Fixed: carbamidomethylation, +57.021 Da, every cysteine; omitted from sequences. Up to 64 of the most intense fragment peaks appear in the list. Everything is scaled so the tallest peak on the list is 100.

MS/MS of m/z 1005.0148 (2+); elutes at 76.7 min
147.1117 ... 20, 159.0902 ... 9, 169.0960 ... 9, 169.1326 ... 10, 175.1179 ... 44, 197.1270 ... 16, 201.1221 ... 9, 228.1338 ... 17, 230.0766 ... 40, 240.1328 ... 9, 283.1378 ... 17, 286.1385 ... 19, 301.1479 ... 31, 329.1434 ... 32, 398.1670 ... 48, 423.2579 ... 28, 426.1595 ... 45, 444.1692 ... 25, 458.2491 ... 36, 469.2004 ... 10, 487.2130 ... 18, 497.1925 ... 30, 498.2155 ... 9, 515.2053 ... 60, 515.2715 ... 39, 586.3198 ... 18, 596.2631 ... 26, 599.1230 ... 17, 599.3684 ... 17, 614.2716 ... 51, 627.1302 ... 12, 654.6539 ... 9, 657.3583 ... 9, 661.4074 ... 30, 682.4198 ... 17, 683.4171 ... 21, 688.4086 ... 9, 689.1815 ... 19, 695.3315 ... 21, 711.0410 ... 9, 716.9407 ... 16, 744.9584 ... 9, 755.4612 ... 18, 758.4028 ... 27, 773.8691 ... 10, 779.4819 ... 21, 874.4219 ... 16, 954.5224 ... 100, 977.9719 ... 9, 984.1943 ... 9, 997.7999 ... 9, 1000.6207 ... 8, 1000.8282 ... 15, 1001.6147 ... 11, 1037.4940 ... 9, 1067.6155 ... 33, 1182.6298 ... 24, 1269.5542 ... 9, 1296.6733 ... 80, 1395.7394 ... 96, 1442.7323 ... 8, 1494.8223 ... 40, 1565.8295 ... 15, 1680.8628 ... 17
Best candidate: N[Deamidated]GGVDAVVNDLPVTAYYIK, high, 99%
Mods: deamidation on N1; Formula: C91H141N21O30; Precursor mass error: -0.1 ppm; Share of listed intensity explained: 64%; Bond coverage: 14 of 18; Observed mass: 2008.015 Da; Order not shown by the fragments: N1-G3, P12-V13, Y17-I18
Fragment assignments: {"147.1117": "y1+", "169.1326": "internal PV-CO", "197.1270": "internal PV", "201.1221": "internal VT", "230.0766": "b3+", "286.1385": "internal VDA", "301.1479": "a4+", "329.1434": "b4+", "398.1670": "internal AYY", "423.2579": "y3+", "426.1595": "b5-H2O+", "444.1692": "b5+", "487.2130": "a6+", "497.1925": "b6-H2O+", "515.2053": "b6+", "586.3198": "y4+", "596.2631": "b7-H2O+", "614.2716": "b7+", "657.3583": "y5+", "695.3315": "b8-H2O+", "758.4028": "y6+", "954.5224": "y8+", "1067.6155": "y9+", "1182.6298": "y10+", "1296.6733": "y11+", "1395.7394": "y12+", "1494.8223": "y13+", "1680.8628": "y15+"}

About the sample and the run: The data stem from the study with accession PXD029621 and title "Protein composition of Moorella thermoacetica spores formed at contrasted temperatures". Taxon: Moorella thermoacetica ATCC 39073. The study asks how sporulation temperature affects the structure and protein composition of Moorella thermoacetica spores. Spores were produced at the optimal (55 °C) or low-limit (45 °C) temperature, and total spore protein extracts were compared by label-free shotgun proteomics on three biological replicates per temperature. Recorded for this sample: strain: ATCC 39073; material: spores; treatment: sporulation at 55 °C; medium: meat liver agar; extract: total spore protein extract. Protein digestion was performed with trypsin. Fragmentation by HCD; spectra measured on Exactive Plus.